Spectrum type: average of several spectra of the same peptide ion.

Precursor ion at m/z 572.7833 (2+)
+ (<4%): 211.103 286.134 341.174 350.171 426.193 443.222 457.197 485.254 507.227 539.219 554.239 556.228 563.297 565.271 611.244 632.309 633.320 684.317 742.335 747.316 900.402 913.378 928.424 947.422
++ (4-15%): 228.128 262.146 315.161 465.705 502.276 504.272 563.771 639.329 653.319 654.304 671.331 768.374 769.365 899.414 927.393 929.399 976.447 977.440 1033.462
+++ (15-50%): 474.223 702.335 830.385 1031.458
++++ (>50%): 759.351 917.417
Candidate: LNSAGEVPDSR (very high, 99%)
Mods: none
Theoretical neutral mass: 1143.5520 Da
Intensity explained: 78%
Order not shown by the fragments: E6-V7, S10-R11
Peak annotations:
b_2-NH3: 211.10
b_2: 228.13
y_2: 262.15
internal GEV: 286.13
b_3: 315.16
b_5-NH3: 426.19
b_5: 443.22
y_4-NH3: 457.20
y_4: 474.22
y_10-H2O++: 507.23
precursor-H2O++: 563.77
b_7-H2O: 653.32
b_7-NH3: 654.30
b_7: 671.33
y_6-H2O: 684.32
y_6: 702.34
y_7: 759.35
b_8: 768.37
b_8 M+1: 769.37
y_8: 830.39
y_9-H2O: 899.41
y_9: 917.42
y_10: 1031.46

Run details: In terms of species, the sample is from Zea mays. MS/MS fragmentation: CID.